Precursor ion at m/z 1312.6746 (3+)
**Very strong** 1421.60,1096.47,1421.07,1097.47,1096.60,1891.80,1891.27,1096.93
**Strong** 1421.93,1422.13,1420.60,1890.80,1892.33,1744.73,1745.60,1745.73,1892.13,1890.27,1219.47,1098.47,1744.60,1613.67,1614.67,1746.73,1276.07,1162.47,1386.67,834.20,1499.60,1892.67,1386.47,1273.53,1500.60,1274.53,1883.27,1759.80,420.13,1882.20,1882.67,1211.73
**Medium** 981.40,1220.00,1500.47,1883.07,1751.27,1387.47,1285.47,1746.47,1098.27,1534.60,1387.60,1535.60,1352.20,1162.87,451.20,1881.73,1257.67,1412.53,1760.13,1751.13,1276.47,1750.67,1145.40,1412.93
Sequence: [TMTpro]-DQQSAFYEILNMPNLNEEQRN[Deamidated]GFIQSLK[TMTpro]
Reliability: low
Other possibilities: [TMTpro]-DQQSAFYEILNMPNLNEEQRNGFIQ[Deamidated]SLK[TMTpro] [very low]
The site of the modification is ambiguous.
Assigned peaks, taking the likeliest candidate: 451.20 -> y1 | 1096.60 -> y7 | 1211.73 -> y8 | 1096.93 -> y16^2 | 1162.47 -> y17^2 | 1219.47 -> y18^2 | 420.13 -> b1 | 834.20 -> b5 | 981.40 -> b6 | 1273.53 -> b8 | 1386.67 -> b9 | 1499.60 -> b10 | 1613.67 -> b11 | 1744.73 -> b12 | 1285.47 -> b19^2 | 1421.07 -> b21^2 | 1276.07 -> y19^2 or b19-H2O^2 | 1274.53 -> b8 isotope | 1500.47 -> b10 isotope | 1614.67 -> b11 isotope | 1745.60 -> b12 isotope

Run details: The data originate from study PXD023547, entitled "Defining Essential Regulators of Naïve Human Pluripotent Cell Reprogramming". The sample was obtained from Homo sapiens. Sample conditions: material: pluripotent stem cell chromatin; extract: anti-PCGF3+5 chromatin immunoprecipitation (RIME). Protein cleavage by trypsin. MS2 spectra: CID, acquired on Orbitrap Fusion Lumos. Low-resolution MS/MS; allow 0.5 m/z on fragment masses.